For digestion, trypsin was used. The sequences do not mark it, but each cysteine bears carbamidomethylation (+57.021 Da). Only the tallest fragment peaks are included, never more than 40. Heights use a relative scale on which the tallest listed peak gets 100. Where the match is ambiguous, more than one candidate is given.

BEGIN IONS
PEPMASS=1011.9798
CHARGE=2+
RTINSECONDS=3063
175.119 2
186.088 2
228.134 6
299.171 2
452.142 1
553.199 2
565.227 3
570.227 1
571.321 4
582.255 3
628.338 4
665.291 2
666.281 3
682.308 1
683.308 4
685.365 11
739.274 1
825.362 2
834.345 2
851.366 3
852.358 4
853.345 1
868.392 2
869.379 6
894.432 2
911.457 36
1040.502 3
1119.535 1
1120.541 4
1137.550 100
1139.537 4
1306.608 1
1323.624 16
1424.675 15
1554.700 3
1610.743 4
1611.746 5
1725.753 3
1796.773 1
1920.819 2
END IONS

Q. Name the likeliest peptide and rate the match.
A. {"LNANGETWPEPEGGPGLER": "99%"}

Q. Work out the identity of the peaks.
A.
| m/z | ion |
|---|---|
| 175.119 | y1 |
| 571.321 | y5 |
| 628.338 | y6 |
| 685.365 | y7 |
| 911.457 | y9 |
| 1040.502 | y10 |
| 1137.550 | y11 |
| 1323.624 | y12 |
| 1424.675 | y13 |
| 1610.743 | y15 |
| 228.134 | b2 |
| 299.171 | b3 |
| 894.432 | y9-NH3 |
| 1119.535 | y11-H2O |
| 1306.608 | y12-NH3 |
| 582.255 | b6-NH3 |
| 682.308 | b7-H2O |
| 683.308 | b7-NH3 |
| 868.392 | b8-H2O |
| 869.379 | b8-NH3 |
| 186.088 | NA internal |
| 1611.746 | y15 M+1 |